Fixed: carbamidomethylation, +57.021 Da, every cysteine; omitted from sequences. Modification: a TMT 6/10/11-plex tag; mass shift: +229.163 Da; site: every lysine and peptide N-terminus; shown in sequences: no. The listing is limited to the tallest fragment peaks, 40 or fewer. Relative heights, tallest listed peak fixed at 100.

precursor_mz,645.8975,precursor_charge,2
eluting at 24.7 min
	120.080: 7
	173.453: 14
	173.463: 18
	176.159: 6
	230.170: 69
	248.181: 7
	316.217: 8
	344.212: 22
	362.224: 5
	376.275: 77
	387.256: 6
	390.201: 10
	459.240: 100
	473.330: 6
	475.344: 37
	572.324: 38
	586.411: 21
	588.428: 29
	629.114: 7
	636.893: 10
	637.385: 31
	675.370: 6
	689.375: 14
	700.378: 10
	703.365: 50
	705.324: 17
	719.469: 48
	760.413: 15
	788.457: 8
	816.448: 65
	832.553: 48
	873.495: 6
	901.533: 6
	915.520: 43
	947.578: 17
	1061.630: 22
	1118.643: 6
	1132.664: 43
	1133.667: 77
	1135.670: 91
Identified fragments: y(1) = 376.275; y(2) = 475.344; y(3) = 588.428; y(4) = 719.469; y(5) = 832.553; y(6) = 947.578; b(1) = 344.212; b(2) = 459.240; b(3) = 572.324; b(4) = 703.365; b(5) = 816.448; b(6) = 915.520; a(1) = 316.217; a(4) = 675.370; a(5) = 788.457; precursor-H2O(2+) = 636.893; precursor-NH3(2+) = 637.385; cleaved tag = 230.170
Top hit: NDIMLVK - tentative, 50% / NDLMLVK - tentative, 50%
Neutral mass: 1289.780 Da

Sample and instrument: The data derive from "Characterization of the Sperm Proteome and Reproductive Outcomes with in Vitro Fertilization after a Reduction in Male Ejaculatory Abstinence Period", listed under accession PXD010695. The specimen is from Homo sapiens. Experimental condition: material: sperm from semen; clinical group: normal. The peptides come from proteins digested with trypsin. The spectra come from Orbitrap Fusion, and fragmentation was by HCD.